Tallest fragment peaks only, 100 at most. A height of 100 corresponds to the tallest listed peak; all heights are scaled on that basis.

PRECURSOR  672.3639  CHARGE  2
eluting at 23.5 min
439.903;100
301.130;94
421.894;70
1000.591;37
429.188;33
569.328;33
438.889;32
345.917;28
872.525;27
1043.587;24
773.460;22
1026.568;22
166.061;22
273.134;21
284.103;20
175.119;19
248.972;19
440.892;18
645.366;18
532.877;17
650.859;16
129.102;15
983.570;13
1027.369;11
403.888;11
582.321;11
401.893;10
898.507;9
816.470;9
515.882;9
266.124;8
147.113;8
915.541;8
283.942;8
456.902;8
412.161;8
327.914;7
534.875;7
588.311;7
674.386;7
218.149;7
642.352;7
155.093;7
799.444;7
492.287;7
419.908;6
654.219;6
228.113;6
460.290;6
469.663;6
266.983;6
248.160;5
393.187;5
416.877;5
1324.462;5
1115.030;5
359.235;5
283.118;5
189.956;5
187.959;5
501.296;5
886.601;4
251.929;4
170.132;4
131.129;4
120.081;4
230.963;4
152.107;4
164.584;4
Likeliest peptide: YHQVK(carb)NATIAR
Est. probability: 90%
Close rivals: none close
Modified residues: carbamylation on K5 | Monoisotopic mass: 1342.7106 Da | Backbone bonds with an ion: 7 of 10 | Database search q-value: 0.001 | Protein's organism: Echinicola pacifica | Precursor neutral mass: 1342.713 Da | Order taken from the database: Y1-H2, N6-A7, I9-A10
Matched peaks:
175.119: y1+
273.134: a2+
283.118: b2-H2O+
301.130: b2+
359.235: y3+
412.161: b3-NH3+
429.188: b3+
460.290: y4+
582.321: y10-NH3++
645.366: y6+
799.444: y7-NH3+
816.470: y7+
898.507: y8-NH3+
915.541: y8+
1026.568: y9-NH3+
1043.587: y9+

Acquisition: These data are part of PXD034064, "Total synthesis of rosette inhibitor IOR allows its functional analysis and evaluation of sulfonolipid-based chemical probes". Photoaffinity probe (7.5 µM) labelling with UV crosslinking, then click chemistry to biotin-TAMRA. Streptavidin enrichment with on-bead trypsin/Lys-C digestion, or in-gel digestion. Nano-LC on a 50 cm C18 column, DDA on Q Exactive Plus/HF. For digestion, trypsin was used.